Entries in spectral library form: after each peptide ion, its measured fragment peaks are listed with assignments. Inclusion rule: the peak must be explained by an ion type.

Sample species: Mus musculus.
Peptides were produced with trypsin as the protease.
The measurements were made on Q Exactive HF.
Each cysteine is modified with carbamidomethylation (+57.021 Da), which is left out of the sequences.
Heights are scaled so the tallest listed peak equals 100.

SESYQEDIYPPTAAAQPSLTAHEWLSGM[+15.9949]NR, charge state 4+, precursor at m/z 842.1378
101.071 6 immonium Q
110.071 5 immonium H
136.075 62 immonium Y
173.128 5 internal SL-CO
175.119 7 y1
187.144 44 internal LT-CO
189.087 6 a2
201.123 16 internal SL
215.139 6 internal LT
217.081 10 b2
278.149 10 internal PPT-H2O
296.160 7 internal PPT
373.133 5 internal QED
509.268 6 internal PPTAAA
580.251 6 y5
718.681 8 y20^3
751.033 100 y21^3
807.887 54 y14^2
839.304 17 b7
863.402 28 y15-NH3^2
879.408 16 y7
907.435 6 y16^2
907.931 9 y16^2 isotope
942.952 19 y17^2
952.382 8 b8
978.468 7 y18^2
1008.454 6 y8
1028.993 8 y19^2
1077.517 18 y20^2
1078.016 26 y20^2 isotope
1097.431 9 b9-H2O
1115.447 8 b9
1117.038 7 y21-H2O^2
1117.545 15 y21-NH3^2
1126.040 8 y21^2
1145.511 6 y9
1614.758 9 y14
Conf.: firm, 99%

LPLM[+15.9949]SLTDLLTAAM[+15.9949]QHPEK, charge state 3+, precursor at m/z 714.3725
101.071 43 immonium Q
110.071 22 immonium H
129.102 42 y1-H2O
147.112 18 y1
183.149 17 a2
211.145 44 b2
373.208 61 y3
492.254 21 y4-H2O
540.289 14 b5-H2O
685.341 48 y12^2
721.359 17 y6-CH4SO
856.391 44 y7
887.458 100 b8
927.433 44 y8
964.476 18 y9-CH4SO
1000.530 43 b9
1028.467 47 y9
Conf.: firm, 99%

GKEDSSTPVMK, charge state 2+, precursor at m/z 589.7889
104.053 6 immonium M
129.102 100 y1-H2O
130.086 10 y1-NH3
147.113 20 y1
169.097 6 b2-NH3
169.133 2 internal PV-CO
186.123 38 b2
197.128 4 internal PV
260.142 2 y2-H2O
278.153 19 y2
286.139 2 internal STP
297.156 6 b3-H2O
315.166 11 b3
430.193 7 b4
474.273 28 y4
561.278 5 y10^2
575.320 4 y5
662.351 5 y6
687.292 2 b7-H2O
705.304 8 b7
749.385 13 y7
864.412 19 y8
901.424 6 b9
975.445 6 y9-H2O
993.455 39 y9
Conf.: firm, 99%